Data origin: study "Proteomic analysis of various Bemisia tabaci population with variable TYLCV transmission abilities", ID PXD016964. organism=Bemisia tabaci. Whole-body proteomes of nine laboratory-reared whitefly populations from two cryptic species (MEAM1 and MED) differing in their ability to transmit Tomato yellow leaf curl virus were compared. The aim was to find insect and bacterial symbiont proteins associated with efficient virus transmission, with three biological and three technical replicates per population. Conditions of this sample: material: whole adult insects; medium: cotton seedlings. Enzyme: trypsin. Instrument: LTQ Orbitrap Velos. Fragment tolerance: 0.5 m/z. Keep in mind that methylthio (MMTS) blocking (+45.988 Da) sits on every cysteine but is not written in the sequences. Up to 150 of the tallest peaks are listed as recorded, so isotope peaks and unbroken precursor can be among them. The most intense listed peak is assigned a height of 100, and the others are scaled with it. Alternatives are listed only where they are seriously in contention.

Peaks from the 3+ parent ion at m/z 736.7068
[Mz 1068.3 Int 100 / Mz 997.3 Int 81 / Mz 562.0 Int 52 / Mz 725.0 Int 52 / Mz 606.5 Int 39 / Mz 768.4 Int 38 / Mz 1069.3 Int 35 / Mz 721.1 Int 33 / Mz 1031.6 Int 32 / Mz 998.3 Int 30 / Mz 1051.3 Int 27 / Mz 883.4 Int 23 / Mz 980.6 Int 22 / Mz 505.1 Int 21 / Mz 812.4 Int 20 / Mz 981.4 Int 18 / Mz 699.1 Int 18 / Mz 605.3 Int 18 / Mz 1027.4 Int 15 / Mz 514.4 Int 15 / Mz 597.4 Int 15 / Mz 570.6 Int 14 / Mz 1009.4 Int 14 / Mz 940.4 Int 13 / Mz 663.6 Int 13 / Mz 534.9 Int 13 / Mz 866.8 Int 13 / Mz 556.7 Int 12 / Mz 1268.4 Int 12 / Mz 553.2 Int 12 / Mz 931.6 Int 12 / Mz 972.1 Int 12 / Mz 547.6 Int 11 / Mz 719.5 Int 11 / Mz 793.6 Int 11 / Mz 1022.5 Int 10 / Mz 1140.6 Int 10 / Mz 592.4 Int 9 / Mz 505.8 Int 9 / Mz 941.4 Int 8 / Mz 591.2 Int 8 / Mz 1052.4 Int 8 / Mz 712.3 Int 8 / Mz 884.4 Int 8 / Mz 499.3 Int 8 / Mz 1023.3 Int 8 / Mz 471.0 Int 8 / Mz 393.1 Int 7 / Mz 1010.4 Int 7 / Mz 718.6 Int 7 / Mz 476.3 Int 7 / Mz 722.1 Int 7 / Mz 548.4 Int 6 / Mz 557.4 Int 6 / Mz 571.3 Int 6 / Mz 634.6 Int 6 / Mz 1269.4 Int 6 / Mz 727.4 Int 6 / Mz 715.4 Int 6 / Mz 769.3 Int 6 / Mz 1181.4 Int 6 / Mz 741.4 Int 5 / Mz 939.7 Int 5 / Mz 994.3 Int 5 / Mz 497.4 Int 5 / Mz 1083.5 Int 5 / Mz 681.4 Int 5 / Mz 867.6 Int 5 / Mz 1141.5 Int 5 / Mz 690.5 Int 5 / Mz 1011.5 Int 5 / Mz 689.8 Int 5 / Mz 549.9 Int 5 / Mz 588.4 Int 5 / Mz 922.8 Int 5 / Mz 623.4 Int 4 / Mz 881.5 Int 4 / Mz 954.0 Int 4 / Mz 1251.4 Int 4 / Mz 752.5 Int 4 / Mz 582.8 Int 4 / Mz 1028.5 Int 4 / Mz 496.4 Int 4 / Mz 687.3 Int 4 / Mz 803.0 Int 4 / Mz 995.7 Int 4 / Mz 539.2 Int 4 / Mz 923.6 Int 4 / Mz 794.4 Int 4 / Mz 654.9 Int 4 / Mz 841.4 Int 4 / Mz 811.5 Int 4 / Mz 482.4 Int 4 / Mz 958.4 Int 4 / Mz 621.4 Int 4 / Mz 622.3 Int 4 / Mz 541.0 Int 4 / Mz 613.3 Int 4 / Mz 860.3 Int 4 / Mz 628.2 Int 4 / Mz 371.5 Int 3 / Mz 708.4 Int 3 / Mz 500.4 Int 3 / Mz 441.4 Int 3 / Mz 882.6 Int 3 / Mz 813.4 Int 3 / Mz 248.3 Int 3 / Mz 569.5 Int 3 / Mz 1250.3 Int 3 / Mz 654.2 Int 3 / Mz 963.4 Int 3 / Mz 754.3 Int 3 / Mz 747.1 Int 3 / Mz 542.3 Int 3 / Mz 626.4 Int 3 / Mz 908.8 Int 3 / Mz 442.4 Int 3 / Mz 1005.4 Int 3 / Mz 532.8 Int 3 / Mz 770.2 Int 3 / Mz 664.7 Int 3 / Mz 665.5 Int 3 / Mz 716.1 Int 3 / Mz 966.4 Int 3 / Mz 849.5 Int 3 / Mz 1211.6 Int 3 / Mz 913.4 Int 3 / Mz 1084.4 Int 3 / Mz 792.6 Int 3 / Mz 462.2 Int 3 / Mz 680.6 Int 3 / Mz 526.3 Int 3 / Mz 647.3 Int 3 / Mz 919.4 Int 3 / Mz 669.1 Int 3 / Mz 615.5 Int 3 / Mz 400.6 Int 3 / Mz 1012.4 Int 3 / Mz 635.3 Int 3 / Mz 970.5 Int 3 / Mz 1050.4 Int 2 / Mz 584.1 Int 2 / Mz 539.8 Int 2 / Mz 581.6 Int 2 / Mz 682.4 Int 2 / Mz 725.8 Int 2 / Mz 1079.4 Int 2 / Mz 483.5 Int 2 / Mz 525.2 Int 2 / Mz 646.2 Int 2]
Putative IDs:
* AKLEQELQSIANDYEEVTK | very strong, 99%
Modified residues: none | Formula: C95H154N24O36 | Mass error: +1.3 ppm | Share of listed intensity explained: 53% | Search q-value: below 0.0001 | Protein's organism: Bemisia tabaci | Precursor neutral mass: 2207.099 Da | Order not fixed by the main ion series: A1-L7, V17-T18
Assigned peaks:
b9-H2O++	505.1
b9++	514.4
y9++	534.9
b5-NH3	553.2
b10-H2O++	562.0
b11-H2O++	597.4
y5	605.3
b11++	606.5
b12++	663.6
b13++	721.1
y6	768.4
y6 isotope	769.3
b7	812.4
b7 isotope	813.4
b15++	866.8
y7	883.4
y7 isotope	884.4
b16++	931.6
b8	940.4
b8 isotope	941.4
b17-H2O++	972.1
y8	997.3
y8 isotope	998.3
b18-H2O++	1022.5
b9	1027.4
b9 isotope	1028.5
b18++	1031.6
y9	1068.3
y9 isotope	1069.3
b10	1140.6
b10 isotope	1141.5
y10	1181.4
b11	1211.6
y11	1268.4
y11 isotope	1269.4